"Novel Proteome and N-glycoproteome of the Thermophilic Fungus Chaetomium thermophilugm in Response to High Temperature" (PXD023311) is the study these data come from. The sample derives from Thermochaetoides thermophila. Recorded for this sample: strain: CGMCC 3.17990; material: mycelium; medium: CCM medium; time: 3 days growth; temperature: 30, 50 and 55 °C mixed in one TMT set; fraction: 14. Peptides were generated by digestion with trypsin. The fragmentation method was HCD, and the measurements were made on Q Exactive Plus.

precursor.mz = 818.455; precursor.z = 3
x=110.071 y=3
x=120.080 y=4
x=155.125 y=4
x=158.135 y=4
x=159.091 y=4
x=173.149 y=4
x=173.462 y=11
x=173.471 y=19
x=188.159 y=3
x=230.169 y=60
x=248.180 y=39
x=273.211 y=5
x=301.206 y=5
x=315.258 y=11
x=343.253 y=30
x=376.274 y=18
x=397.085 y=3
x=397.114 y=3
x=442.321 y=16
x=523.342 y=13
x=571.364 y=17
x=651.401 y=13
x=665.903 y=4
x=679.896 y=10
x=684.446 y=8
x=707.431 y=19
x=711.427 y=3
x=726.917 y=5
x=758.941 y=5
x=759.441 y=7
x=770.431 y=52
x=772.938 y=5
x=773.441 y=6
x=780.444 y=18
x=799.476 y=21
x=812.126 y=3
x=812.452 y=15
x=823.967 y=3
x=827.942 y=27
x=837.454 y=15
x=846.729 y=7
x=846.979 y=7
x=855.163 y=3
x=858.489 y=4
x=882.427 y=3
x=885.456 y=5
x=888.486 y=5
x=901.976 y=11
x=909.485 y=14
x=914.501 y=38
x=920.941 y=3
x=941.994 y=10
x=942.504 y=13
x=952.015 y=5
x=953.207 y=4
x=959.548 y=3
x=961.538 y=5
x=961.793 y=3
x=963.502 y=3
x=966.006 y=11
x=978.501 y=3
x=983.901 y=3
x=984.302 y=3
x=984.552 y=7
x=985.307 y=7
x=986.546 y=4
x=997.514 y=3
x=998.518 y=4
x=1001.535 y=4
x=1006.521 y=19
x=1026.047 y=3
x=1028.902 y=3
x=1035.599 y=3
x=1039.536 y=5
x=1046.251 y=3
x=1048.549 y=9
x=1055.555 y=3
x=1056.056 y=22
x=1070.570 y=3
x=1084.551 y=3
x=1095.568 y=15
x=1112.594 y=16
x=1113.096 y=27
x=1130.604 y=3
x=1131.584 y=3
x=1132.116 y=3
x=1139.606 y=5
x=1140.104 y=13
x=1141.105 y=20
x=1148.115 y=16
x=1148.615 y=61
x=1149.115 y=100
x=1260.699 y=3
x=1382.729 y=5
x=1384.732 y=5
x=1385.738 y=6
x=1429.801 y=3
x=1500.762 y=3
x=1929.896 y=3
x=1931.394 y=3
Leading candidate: (tmt)-LVELDDSK(tmt)WEEQFK(tmt) (high)
Modified residues: a TMT 6/10/11-plex tag on the N-terminus, a TMT 6/10/11-plex tag on K8 and a TMT 6/10/11-plex tag on K14
Bonds covered: 13 of 13
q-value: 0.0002
Source protein: Peroxisomal targeting signal receptor (CTHT_0008970, G0S072)
Protein positions: 200-213
Neutral mass: 2452.343 Da
Order not fixed by the main ion series: none
Fragment ions: 230.17 (tag ion), 770.43 (y8^2+), 914.50 (b6), 343.25 (b1), 827.94 (y9^2+), 1056.06 (y13^2+), 799.48 (b5), 1006.52 (y12^2+), 780.44 (y4), 376.27 (y1), 571.36 (b3), 442.32 (b2), 1095.57 (y6), 837.45 (b10^2+), 812.45 (precursor-H2O^3+), 909.49 (y5), 651.40 (y3), 942.50 (y11^2+ isotope), 523.34 (y2), 966.01 (b12^2+), 901.98 (b11^2+), 315.26 (a1), 941.99 (y11^2+), 679.90 (b8^2+), 684.45 (b4), 773.44 (b9^2+ isotope), 885.46 (y10^2+), 772.94 (b9^2+), 1039.54 (b13^2+), 726.92 (y7^2+), 159.09 (imm(W)), 1001.54 (b7), 120.08 (imm(F)), 997.51 (y12-H2O^2+)